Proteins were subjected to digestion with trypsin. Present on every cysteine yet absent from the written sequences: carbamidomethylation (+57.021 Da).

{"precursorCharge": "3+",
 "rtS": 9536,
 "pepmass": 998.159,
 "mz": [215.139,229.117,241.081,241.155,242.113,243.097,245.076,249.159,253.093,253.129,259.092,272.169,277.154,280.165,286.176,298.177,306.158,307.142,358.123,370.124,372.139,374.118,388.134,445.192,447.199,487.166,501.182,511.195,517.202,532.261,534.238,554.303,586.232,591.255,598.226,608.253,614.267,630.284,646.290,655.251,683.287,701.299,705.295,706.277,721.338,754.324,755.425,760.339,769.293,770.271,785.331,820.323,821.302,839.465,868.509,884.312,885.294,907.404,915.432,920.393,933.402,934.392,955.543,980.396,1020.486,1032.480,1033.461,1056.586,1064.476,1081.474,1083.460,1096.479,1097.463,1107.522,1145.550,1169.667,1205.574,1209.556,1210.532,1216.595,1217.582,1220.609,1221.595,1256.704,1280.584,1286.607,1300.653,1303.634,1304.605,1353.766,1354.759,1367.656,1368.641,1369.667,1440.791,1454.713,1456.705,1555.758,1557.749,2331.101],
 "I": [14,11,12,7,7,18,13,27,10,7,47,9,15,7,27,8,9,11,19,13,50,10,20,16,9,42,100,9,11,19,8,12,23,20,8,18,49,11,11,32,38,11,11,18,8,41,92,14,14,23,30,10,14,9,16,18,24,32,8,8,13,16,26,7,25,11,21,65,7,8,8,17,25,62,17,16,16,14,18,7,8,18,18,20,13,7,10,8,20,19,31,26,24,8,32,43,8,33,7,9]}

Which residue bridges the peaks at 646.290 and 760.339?
A difference of 114.049 is observed; it matches asparagine (N), residue mass 114.043.

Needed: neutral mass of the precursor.
The m/z less the proton mass (1.00728), all multiplied by 3, is 2991.455 Da.

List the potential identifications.
TAIITYHDIGTNHTSFLSLFNNPEMR - very high

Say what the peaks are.
286.176 → b3
306.158 → y2
532.261 → y4
646.290 → y5
760.339 → y6
907.404 → y7
1020.486 → y8
1107.522 → y9
1220.609 → y10
1300.653 → b12
1367.656 → y11
1454.713 → y12
1555.758 → y13

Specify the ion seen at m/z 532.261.
m/z 532.261 is y4: the last 4 residues (PEMR), charge 1+.

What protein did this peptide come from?
NDRG4 protein (S33 family) (A0A5K4EMY6), residues 65 to 90 (shared; other genes: 3).

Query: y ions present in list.
y2, y4, y5, y6, y7, y8, y9, y10, y11, y12 and y13.

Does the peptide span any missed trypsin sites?
Zero missed sites.